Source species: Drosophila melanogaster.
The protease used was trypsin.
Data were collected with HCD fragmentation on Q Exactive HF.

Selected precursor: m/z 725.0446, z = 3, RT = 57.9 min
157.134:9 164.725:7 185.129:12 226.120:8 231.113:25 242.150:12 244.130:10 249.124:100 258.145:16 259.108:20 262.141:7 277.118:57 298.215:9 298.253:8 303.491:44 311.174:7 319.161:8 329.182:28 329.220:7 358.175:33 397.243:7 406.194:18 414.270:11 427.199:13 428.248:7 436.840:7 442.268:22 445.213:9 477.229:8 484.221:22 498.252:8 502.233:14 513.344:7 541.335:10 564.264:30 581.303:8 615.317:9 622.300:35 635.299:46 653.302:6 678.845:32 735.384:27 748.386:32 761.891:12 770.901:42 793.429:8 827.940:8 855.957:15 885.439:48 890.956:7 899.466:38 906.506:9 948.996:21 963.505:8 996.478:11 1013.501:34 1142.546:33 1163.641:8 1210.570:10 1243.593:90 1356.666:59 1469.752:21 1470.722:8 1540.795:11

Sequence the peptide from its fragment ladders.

From precursor m/z 725.0446 and charge 3+, the neutral mass comes to 2172.112 Da.

From the C-terminus, the y series, with water plus one proton (19.018) as its origin:
y2 262.141: +243.123 = tentatively D + K, or R + S, order unknown
y3 319.161: +57.020 = G
y4 406.194: +87.033 = S
y5 477.229: +71.035 = A
y6 564.264: +87.035 = S
y7 635.299: +71.035 = A
y8 748.386: +113.087 = L/I
y9 885.439: +137.053 = H
y10 1013.501: +128.062 = Q
y11 1142.546: +129.045 = E
y12 1243.593: +101.047 = T
y13 1356.666: +113.073 = L/I
y14 1469.752: +113.086 = L/I
y15 1540.795: +71.043 = A
Mass difference, last y ion to MH+: 632.32 = unidentified residues

Together the steps give [632.32 Da]ALLTEQHLASASG[243.123 Da], with each open stretch written as its mass. Read L as L or I.

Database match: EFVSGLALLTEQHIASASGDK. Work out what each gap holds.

Gap 632.32 -> EFVSGL (632.317)
Gap 243.123 -> DK (243.122)
The peptide's calculated mass is 2172.106 Da.

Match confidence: 0.99
Ion assignments:
262.141  y2
319.161  y3
406.194  y4
477.229  y5
564.264  y6
635.299  y7
748.386  y8
885.439  y9
1013.501  y10
1142.546  y11
1243.593  y12
622.300  y12^2
1356.666  y13
678.845  y13^2
1469.752  y14
735.384  y14^2
1540.795  y15
770.901  y15^2
855.957  y17^2
899.466  y18^2
948.996  y19^2
277.118  b2
244.130  y2-H2O
996.478  y10-NH3
498.252  y10-H2O^2
761.891  y15-H2O^2
890.956  y18-NH3^2
259.108  b2-H2O
358.175  b3-H2O
445.213  b4-H2O
502.233  b5-H2O
615.317  b6-H2O
249.124  a2
157.134  LA-CO internal
185.129  LA internal
242.150  GLA internal
258.145  SGL internal
298.215  LAL internal
329.182  SGLA internal